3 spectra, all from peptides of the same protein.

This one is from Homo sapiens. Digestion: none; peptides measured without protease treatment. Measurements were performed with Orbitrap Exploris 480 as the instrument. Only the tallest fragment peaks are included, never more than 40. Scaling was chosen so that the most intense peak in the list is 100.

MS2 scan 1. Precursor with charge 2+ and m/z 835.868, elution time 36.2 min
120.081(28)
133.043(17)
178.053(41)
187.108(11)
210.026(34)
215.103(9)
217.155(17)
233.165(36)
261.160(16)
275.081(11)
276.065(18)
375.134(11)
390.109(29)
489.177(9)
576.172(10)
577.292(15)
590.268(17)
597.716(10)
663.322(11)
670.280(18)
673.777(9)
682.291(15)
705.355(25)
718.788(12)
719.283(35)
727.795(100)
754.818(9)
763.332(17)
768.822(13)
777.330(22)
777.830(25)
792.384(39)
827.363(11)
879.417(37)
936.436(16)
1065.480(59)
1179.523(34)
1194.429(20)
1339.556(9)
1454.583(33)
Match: FLC[+57.0215]RQSSGENC[+57.0215]DVV, probability 99%
Matched peaks: 217.16 (y2) | 261.16 (b2) | 577.29 (b4) | 705.36 (b5) | 792.38 (b6) | 879.42 (b7) | 936.44 (b8) | 1065.48 (b9) | 1179.52 (b10) | 590.27 (b10^2) | 1339.56 (b11) | 670.28 (b11^2) | 1454.58 (b12) | 727.80 (b12^2) | 777.33 (b13^2) | 718.79 (b12-H2O^2) | 719.28 (b12-NH3^2) | 768.82 (b13-NH3^2) | 233.17 (a2) | 827.36 (precursor-NH3^2) | 187.11 (internal-DV-CO) | 215.10 (internal-DV) | 275.08 (internal-NC[+57.0215]) | 276.07 (internal-C[+57.0215]D) | 375.13 (internal-C[+57.0215]DV) | 390.11 (internal-NC[+57.0215]D) | 489.18 (internal-NC[+57.0215]DV) | 120.08 (immonium F) | 133.04 (immonium C(cam)) | 777.83 (b13^2 iso1)

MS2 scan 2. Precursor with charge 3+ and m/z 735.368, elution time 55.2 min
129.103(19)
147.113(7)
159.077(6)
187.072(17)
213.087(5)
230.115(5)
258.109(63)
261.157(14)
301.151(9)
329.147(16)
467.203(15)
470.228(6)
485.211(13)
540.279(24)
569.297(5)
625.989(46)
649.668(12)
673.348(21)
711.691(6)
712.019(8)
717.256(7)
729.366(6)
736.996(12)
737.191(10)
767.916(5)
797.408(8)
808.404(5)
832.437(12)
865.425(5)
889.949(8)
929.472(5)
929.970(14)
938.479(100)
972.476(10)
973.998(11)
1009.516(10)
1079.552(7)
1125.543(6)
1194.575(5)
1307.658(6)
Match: ADAAPDEKVLDSGFREIENK, probability 99%
Matched peaks: 147.11 (y1) | 261.16 (y2) | 1079.55 (y9) | 540.28 (y9^2) | 1194.58 (y10) | 1307.66 (y11) | 767.92 (y13^2) | 832.44 (y14^2) | 889.95 (y15^2) | 938.48 (y16^2) | 974.00 (y17^2) | 649.67 (y17^3) | 1009.52 (y18^2) | 673.35 (y18^3) | 711.69 (y19^3) | 187.07 (b2) | 258.11 (b3) | 329.15 (b4) | 1125.54 (b11) | 972.48 (b18^2) | 129.10 (y1-H2O) | 929.47 (y16-H2O^2) | 929.97 (y16-NH3^2) | 159.08 (a2) | 230.12 (a3) | 301.15 (a4) | 729.37 (precursor-H2O^3) | 213.09 (internal-PD) | 470.23 (internal-PDEK) | 569.30 (internal-PDEKV) | 712.02 (y19^3 iso1)

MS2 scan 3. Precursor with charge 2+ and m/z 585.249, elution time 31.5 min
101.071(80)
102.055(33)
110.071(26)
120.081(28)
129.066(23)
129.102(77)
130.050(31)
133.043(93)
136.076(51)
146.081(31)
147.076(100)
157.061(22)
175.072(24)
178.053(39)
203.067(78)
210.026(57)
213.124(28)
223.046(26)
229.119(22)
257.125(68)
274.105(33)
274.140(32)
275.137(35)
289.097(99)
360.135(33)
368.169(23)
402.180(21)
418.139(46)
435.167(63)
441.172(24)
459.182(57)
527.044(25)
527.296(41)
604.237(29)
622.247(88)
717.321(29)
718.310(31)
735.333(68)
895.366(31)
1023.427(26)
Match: SDAGQYLC[+57.0215]QAG, probability 99%
Matched peaks: 147.08 (y2) | 275.14 (y3) | 435.17 (y4) | 203.07 (b2) | 274.11 (b3) | 459.18 (b5) | 622.25 (b6) | 735.33 (b7) | 895.37 (b8) | 1023.43 (b9) | 129.07 (y2-H2O) | 257.13 (y3-H2O) | 418.14 (y4-NH3) | 441.17 (b5-H2O) | 604.24 (b6-H2O) | 717.32 (b7-H2O) | 718.31 (b7-NH3) | 175.07 (a2) | 289.10 (internal-C[+57.0215]Q) | 360.14 (internal-C[+57.0215]QA) | 402.18 (internal-LC[+57.0215]Q) | 101.07 (immonium Q) | 133.04 (immonium C(cam)) | 136.08 (immonium Y)

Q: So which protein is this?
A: Polymeric immunoglobulin receptor (PIGR, P01833).

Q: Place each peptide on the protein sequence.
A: SDAGQYLCQAG (213-223), FLCRQSSGENCDVV (269-282), ADAAPDEKVLDSGFREIENK (578-597).

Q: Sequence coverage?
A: Of 764 residues, they cover 45 (6%).